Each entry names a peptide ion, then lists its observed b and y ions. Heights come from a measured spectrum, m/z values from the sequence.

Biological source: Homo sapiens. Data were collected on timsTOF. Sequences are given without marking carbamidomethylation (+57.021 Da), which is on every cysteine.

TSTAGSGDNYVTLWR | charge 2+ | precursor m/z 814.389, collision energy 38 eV
[
361.1718;216 = b4
361.1983;278 = y2
418.1932;117 = b5
474.2823;263 = y3
505.2253;105 = b6
562.2467;324 = b7
575.3300;298 = y4
674.3984;1000 = y5
677.2737;79 = b8
791.3166;231 = b9
837.4617;301 = y6
951.5047;143 = y7
954.3799;152 = b10
1053.4484;158 = b11
1066.5316;342 = y8
1123.5531;266 = y9
1154.4960;354 = b12
1210.5851;172 = y10
1267.5801;254 = b13
1267.6066;281 = y11
1338.6437;208 = y12
1439.6914;88 = y13
]

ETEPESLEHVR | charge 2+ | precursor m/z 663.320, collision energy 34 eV
[
231.0975;430 = b2
274.1874;735 = y2
360.1401;435 = b3
411.2463;530 = y3
540.2889;325 = y4
586.2355;405 = b5
653.3729;355 = y5
740.4050;400 = y6
786.3516;325 = b7
869.4476;530 = y7
966.5003;1000 = y8
1095.5430;240 = y9
1151.5215;315 = b10
]

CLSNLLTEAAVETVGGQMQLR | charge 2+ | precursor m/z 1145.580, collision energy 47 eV
[
547.3021;938 = y4
701.3651;1000 = b6
732.3821;479 = y6
789.4036;656 = y7
1002.4924;323 = b9
1118.5623;521 = y10
1172.5980;417 = b11
1301.6406;635 = b12
]

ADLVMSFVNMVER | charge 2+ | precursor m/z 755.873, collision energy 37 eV
[
300.1554;543 = b3
304.1616;94 = y2
399.2238;136 = b4
403.2299;71 = y3
530.2643;129 = b5
534.2704;52 = y4
617.2963;62 = b6
648.3134;283 = y5
747.3818;67 = y6
764.3647;103 = b7
863.4332;126 = b8
894.4502;131 = y7
977.4761;29 = b9
981.4822;324 = y8
1108.5166;72 = b10
1112.5227;1000 = y9
1207.5850;25 = b11
1211.5912;78 = y10
1324.6752;32 = y11
1439.7021;34 = y12
]

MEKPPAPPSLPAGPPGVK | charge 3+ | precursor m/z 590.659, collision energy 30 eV
[
261.0904;116 = b2
361.7134;226 = y8^2
376.1940;200 = b7^2
389.1853;85 = b3
400.2554;157 = y4
418.2554;178 = y9^2
424.7204;204 = b8^2
468.2364;208 = b9^2
486.2381;120 = b4
497.3082;97 = y5
510.2979;187 = y11^2
524.7784;206 = b10^2
554.3297;179 = y6
558.8242;228 = y12^2
573.3048;286 = b11^2
583.2908;206 = b5
625.3668;366 = y7
654.3279;244 = b6
691.3956;250 = y15^2
722.4196;1000 = y8
734.3868;97 = b15^2
751.3807;104 = b7
755.4431;116 = y16^2
812.4318;64 = b17^2
819.9643;164 = y17^2
835.5036;69 = y9
848.4335;76 = b8
922.5356;79 = y10
935.4655;156 = b9
1019.5884;201 = y11
1048.5496;164 = b10
1116.6411;72 = y12
1187.6783;102 = y13
]

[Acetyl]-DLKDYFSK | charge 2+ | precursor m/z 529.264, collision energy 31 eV
[
381.2133;562 = y3
514.2507;883 = b4
544.2766;562 = y4
659.3035;594 = y5
677.3141;648 = b5
787.3985;1000 = y6
824.3825;383 = b6
900.4825;547 = y7
911.4146;461 = b7
]

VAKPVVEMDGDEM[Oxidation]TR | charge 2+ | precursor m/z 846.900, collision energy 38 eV
[
299.2078;413 = b3
396.2605;261 = b4
423.2020;250 = y3
495.3289;1000 = b5
552.2446;212 = y4
594.3973;375 = b6
723.4399;190 = b7
724.2930;321 = y6
839.3199;179 = y7
854.4804;228 = b8
969.5074;413 = b9
970.3605;707 = y8
1099.4031;185 = y9
1141.5558;255 = b11
1198.4714;196 = y10
1270.5984;250 = b12
1394.5927;272 = y12
1522.6876;408 = y13
]

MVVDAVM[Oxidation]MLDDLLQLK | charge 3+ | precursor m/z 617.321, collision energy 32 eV
[
388.2554;775 = y3
501.3395;1000 = y4
516.2487;556 = b5
615.3171;497 = b6
618.3223;663 = y10^2
729.4505;444 = y6
762.3525;320 = b7
844.4775;450 = y7
893.3929;355 = b8
1006.4770;296 = b9
1088.6021;426 = y9
1235.6375;473 = y10
]

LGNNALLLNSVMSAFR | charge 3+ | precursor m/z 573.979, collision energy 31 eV
[
393.2245;603 = y3
480.2565;1000 = y4
583.3198;587 = b6
611.2970;635 = y5
661.3685;563 = y12^2
696.4039;580 = b7
710.3654;294 = y6
718.3900;310 = y13^2
797.3975;230 = y7
809.4880;452 = b8
911.4404;381 = y8
1024.5244;413 = y9
]

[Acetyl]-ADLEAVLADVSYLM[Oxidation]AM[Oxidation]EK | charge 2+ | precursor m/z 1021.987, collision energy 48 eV
[
471.2086;647 = b4
542.2457;524 = b5
641.2633;829 = y5
641.3141;428 = b6
754.3981;676 = b7
1004.4427;1000 = y8
1402.6593;590 = y12
]

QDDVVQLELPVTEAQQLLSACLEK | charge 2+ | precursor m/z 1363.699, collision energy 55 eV
[
359.1198;444 = b3
389.2395;342 = y3
458.1881;872 = b4
549.2701;880 = y4
557.2566;889 = b5
685.3151;820 = b6
707.3392;367 = y6
798.3992;641 = b7
820.4233;1000 = y7
927.4418;573 = b8
1040.5259;727 = b9
1061.5659;718 = y9
1686.8730;205 = y15
]

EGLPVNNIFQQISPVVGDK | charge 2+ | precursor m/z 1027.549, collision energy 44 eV
[
319.1612;967 = y3
418.2296;1000 = y4
496.2766;377 = b5
614.3508;656 = y6
701.3828;292 = y7
724.3624;265 = b7
814.4669;298 = y8
837.4465;569 = b8
942.5255;205 = y9
984.5149;324 = b9
1070.5841;344 = y10
1112.5735;324 = b10
1217.6525;424 = y11
1240.6321;397 = b11
1353.7162;205 = b12
1440.7482;232 = b13
1444.7794;384 = y13
]

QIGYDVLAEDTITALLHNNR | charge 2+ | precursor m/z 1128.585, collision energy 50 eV
[
403.2048;907 = y3
540.2637;747 = y4
653.3478;773 = y5
676.3301;894 = b6
766.4318;667 = y6
789.4141;533 = b7
860.4512;427 = b8
938.5167;1000 = y8
1267.6753;907 = y11
1467.7550;854 = y13
]

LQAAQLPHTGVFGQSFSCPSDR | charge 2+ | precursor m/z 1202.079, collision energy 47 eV
[
384.2242;645 = b4
474.2307;1000 = y4
625.3668;711 = b6
859.4785;611 = b8
868.3618;911 = y7
]